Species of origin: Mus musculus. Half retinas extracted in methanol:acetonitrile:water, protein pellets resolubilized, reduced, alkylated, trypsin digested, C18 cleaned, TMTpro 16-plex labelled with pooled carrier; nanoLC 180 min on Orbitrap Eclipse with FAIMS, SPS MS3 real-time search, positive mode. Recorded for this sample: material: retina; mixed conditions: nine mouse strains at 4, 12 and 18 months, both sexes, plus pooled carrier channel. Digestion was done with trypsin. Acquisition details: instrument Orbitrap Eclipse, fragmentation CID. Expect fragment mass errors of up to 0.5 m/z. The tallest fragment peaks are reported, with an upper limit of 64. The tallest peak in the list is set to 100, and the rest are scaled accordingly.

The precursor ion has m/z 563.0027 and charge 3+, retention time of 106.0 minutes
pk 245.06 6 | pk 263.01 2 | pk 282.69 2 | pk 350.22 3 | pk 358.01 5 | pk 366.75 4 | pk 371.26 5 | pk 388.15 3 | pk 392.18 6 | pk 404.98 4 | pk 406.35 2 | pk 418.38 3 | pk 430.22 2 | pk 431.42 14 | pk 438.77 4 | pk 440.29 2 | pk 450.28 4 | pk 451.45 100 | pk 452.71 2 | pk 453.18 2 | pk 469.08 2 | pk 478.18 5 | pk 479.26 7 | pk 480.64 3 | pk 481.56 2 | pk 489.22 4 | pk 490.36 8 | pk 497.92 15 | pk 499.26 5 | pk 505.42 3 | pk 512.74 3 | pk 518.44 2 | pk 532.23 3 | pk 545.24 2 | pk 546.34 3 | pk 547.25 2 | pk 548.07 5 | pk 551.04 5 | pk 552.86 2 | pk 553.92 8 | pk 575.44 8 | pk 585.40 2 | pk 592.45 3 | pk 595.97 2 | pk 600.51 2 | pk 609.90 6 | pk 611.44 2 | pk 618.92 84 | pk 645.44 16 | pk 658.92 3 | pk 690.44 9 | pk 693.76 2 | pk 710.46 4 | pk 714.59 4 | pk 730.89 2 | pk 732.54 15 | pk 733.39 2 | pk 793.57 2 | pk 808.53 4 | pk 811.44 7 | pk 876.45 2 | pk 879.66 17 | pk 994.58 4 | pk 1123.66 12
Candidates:
* [TMTpro]-INISFDELK[TMTpro]	very high, 99%
Monoisotopic mass: 1685.9849 Da; Precursor error: +0.8 ppm; Cleavages seen: 7 of 8; Organism: Mus musculus; Measured neutral mass: 1685.986 Da
Fragment annotation: b4^2 366.75, y4^2 404.98, b1 418.38, b5-H2O^2 431.42, b5^2 440.29, y1 451.45, b6^2 497.92, b8^2 618.92, b3 645.44, b4 732.54, b4 iso1 733.39, y4 808.53, b5 879.66, b6 994.58, b7 1123.66